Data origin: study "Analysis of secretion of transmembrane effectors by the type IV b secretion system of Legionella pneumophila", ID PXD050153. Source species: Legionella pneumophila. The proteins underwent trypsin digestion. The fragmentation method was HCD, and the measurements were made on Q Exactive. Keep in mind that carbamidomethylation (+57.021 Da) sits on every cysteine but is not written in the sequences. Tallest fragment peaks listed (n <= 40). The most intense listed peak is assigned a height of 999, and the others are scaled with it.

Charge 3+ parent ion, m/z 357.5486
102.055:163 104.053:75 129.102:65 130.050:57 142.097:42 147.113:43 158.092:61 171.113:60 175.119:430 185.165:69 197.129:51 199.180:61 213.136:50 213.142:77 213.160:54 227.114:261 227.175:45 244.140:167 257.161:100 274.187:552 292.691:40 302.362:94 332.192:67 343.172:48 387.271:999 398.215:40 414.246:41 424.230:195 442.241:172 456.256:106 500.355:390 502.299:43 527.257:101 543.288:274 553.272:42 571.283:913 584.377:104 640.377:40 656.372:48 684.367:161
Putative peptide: SRPTEIIVR - very high, 99%
Monoisotopic mass: 1069.6244 Da | Bond coverage: 6 of 8 | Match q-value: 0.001
Marked peaks:
102.055 → immonium E
158.092 → y1-NH3
175.119 → y1
185.165 → internal IV-CO
199.180 → internal II-CO
213.160 → internal IV
227.114 → b2-NH3
227.175 → internal II
244.140 → b2
257.161 → y2-NH3
274.187 → y2
387.271 → y3
414.246 → a4
424.230 → b4-H2O
442.241 → b4
500.355 → y4
543.288 → a5
553.272 → b5-H2O
571.283 → b5
656.372 → a6
684.367 → b6